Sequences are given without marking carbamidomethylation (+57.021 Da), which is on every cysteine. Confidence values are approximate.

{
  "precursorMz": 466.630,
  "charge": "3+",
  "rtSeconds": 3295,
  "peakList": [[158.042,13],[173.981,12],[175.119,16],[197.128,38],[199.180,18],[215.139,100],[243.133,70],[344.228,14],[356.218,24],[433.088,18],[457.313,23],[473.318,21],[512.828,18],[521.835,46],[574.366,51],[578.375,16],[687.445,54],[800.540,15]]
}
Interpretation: EILELLLTGLKR (almost certain)
PTMs: none
Theoretical neutral mass: 1396.8654 Da
Labelled peaks: 175.119 -> y1 +R | 473.318 -> y4 +GLK | 574.366 -> y5 +T | 687.445 -> y6 +L | 344.228 -> y6++ | 800.540 -> y7 +L | 457.313 -> y8++ +L | 521.835 -> y9++ +E | 578.375 -> y10++ +L | 243.133 -> b2 +EI | 356.218 -> b3 +L | 512.828 -> y9-H2O++ | 215.139 -> a2

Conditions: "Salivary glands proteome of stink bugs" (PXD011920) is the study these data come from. Sample details: material: salivary glands (mature females); extract: soluble protein, trypsin digest. The protein sample was treated with trypsin for digestion. Acquired on Q Exactive Plus.